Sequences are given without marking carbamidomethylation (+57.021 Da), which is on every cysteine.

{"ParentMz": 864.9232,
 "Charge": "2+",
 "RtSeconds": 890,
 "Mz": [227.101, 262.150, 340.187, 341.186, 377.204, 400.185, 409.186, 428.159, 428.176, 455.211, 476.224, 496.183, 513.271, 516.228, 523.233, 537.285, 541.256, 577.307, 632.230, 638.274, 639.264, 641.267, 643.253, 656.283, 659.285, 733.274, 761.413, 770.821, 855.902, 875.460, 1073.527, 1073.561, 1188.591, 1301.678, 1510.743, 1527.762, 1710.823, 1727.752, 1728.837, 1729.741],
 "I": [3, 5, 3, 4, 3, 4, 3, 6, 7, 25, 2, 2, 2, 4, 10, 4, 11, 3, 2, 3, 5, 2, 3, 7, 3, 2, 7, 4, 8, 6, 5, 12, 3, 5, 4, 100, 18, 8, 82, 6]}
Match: SNPELDPTNSVVDVSR - 0.90
Chemical formula: C71H117N21O29 | Calculated monoisotopic mass: 1727.8326 Da | Error: -0.4 ppm | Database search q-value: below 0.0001 | Source protein: Glutamine sensor PIB2 (PIB2, P53191) | Location: 165-180 | Organism: Saccharomyces cerevisiae | Observed mass: 1727.832 Da
Annotation: 227.101 (internal PE); 262.150 (y2); 340.187 (internal PEL); 400.185 (a4); 428.176 (b4); 455.211 (internal PELD); 537.285 (y10^2); 541.256 (b5); 638.274 (b6-18); 639.264 (b6-17); 656.283 (b6); 761.413 (y7); 855.902 (parent-18^2); 875.460 (y8); 1073.561 (y10); 1188.591 (y11); 1301.678 (y12); 1510.743 (y14-17); 1527.762 (y14); 1728.837 (parent)

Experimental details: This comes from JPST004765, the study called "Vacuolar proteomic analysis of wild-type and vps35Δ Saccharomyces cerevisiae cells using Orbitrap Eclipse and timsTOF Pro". Sample origin: Saccharomyces cerevisiae. Sample conditions: strain: BY4741; material: isolated vacuoles; genotype: wild type; time: stationary phase. Digest: trypsin.